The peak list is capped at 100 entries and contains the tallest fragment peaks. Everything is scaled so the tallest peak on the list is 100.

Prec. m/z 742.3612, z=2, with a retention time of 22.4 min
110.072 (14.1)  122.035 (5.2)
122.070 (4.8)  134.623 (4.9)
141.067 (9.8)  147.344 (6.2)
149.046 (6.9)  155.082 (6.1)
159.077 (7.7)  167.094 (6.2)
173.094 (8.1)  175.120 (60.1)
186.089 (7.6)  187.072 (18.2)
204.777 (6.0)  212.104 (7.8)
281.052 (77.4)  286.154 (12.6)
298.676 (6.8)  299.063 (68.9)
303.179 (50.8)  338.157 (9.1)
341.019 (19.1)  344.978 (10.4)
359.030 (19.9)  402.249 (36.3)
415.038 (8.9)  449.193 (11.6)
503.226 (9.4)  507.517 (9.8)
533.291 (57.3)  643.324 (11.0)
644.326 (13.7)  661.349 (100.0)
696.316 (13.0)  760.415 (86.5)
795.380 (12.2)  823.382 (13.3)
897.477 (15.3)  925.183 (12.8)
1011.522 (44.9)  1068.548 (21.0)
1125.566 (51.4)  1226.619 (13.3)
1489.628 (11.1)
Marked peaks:
175.12,y1
303.18,y2
402.25,y3
533.29,y4
661.35,y5
760.42,y6
897.48,y7
1011.52,y9
1068.55,y10
1125.57,y11
1226.62,y12
187.07,b2
823.38,b10
286.15,y2-NH3
644.33,y5-NH3
159.08,a2
795.38,a10
155.08,int(AT-H2O)
173.09,int(AT)
110.07,immonium H
Likeliest peptide: AN[+0.9840]ATGGGGHVQMVQR (0.99)
Formula: C59H98N22O21S
Calculated mass: 1482.6998 Da
Share of listed intensity explained: 64%
Bond coverage: 12 of 14
From protein: Polyunsaturated fatty acid 5-lipoxygenase (ALOX5, P09917)
Residues: 425-439
Species: Homo sapiens
Measured neutral mass: 1482.708 Da
Order taken from the database: A1-N2

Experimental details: The sample is from Homo sapiens. Protein cleavage by trypsin. Peptide fragmentation: HCD.